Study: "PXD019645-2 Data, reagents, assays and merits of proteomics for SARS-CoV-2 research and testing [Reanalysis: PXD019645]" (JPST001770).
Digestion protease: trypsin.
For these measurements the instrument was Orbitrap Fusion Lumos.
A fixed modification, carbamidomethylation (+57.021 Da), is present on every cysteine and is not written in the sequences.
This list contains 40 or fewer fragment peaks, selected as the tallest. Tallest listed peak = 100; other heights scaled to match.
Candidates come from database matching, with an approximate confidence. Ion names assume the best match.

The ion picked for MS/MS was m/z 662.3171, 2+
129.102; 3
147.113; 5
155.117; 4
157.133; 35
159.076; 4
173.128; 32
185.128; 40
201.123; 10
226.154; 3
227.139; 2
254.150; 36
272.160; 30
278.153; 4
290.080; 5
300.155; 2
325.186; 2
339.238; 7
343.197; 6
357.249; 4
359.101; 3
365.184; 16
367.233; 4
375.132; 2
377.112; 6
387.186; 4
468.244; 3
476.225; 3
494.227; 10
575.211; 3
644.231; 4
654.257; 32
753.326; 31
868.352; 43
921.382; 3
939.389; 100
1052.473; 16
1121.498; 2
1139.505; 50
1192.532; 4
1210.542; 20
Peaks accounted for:
m/z 147.113: y(1)
m/z 278.153: y(2)
m/z 365.184: y(3)
m/z 494.227: y(4)
m/z 654.257: y(5)
m/z 753.326: y(6)
m/z 868.352: y(7)
m/z 939.389: y(8)
m/z 1052.473: y(9)
m/z 1139.505: y(10)
m/z 1210.542: y(11)
m/z 185.128: b(2)
m/z 272.160: b(3)
m/z 129.102: y(1)-H2O
m/z 921.382: y(8)-H2O
m/z 1121.498: y(10)-H2O
m/z 1192.532: y(11)-H2O
m/z 254.150: b(3)-H2O
m/z 367.233: b(4)-H2O
m/z 157.133: a(2)
m/z 159.076: int AS
m/z 173.128: int SI-CO
m/z 201.123: int SI
m/z 290.080: int CE
m/z 300.155: int IAD
m/z 343.197: int ASIA
m/z 359.101: int CES-H2O
m/z 375.132: int DVC
m/z 377.112: int CES
m/z 387.186: int SIAD
Ranking:
1. IASIADVCESMK - high
Calculated monoisotopic mass: 1322.6210 Da | Explained intensity: 94% | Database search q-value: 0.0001 | Neutral mass: 1322.620 Da | Order taken from the database: none